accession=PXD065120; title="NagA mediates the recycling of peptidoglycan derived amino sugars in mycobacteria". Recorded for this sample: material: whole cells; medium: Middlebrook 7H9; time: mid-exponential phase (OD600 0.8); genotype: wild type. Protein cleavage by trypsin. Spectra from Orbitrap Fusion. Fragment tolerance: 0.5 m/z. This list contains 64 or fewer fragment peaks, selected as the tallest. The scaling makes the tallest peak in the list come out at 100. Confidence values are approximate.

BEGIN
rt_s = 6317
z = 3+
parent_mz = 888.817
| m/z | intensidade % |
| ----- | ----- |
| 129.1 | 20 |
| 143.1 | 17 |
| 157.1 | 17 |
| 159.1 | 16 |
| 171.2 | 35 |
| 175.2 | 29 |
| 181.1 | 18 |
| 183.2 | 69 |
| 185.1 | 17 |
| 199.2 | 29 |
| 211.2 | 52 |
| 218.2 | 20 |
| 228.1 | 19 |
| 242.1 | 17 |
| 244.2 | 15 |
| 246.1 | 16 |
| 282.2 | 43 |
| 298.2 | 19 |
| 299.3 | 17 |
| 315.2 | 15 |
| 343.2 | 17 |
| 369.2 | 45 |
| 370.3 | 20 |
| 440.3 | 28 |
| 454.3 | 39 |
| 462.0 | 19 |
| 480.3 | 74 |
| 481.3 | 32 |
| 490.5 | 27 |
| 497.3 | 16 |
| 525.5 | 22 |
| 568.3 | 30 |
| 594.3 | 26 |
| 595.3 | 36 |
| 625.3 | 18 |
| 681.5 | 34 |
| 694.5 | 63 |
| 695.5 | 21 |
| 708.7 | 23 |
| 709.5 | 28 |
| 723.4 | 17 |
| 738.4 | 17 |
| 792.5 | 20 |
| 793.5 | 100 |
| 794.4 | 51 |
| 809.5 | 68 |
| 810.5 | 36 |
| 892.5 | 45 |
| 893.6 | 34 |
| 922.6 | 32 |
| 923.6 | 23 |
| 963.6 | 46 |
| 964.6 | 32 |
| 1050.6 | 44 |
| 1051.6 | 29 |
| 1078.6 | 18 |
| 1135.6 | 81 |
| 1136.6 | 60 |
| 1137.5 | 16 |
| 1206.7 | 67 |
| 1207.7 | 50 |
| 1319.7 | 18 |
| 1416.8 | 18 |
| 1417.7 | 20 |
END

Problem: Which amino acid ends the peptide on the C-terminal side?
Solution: The residue is arginine (R).

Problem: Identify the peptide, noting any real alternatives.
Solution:
- SPLAAQLGAIGAPTPLAGDAVVVDTFGR (0.99)

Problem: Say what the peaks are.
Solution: 157.1: a_2 or y_1-H2O; 175.2: y_1; 185.1: b_2; 298.2: b_3 or y_5 2+; 369.2: b_4; 440.3: b_5; 462.0: b_10 2+; 480.3: y_4; 481.3: y_4 isotope; 490.5: b_11 2+; 568.3: b_6 or y_11 2+; 595.3: y_5; 625.3: b_14 2+; 681.5: b_7; 694.5: y_6; 695.5: y_6 isotope; 738.4: b_8; 792.5: b_9-NH3; 793.5: y_7; 794.4: y_7 isotope; 809.5: b_9; 810.5: b_9 isotope; 892.5: y_8; 922.6: b_10; 923.6: b_10 isotope; 963.6: y_9; 964.6: y_9 isotope; 1050.6: b_12; 1051.6: b_12 isotope; 1078.6: y_10; 1135.6: y_11; 1136.6: y_11 isotope; 1206.7: y_12; 1207.7: y_12 isotope; 1319.7: y_13; 1416.8: y_14

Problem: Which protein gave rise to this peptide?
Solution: Methyltransferase type 11 (MSMEI_4202, I7GD84), residues 233 to 260.

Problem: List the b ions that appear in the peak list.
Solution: b2, b4, b5, b7, b8, b9, b10, b11, b12 and b14.

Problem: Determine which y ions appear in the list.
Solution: y1, y4, y5, y6, y7, y8, y9, y10, y11, y12, y13 and y14.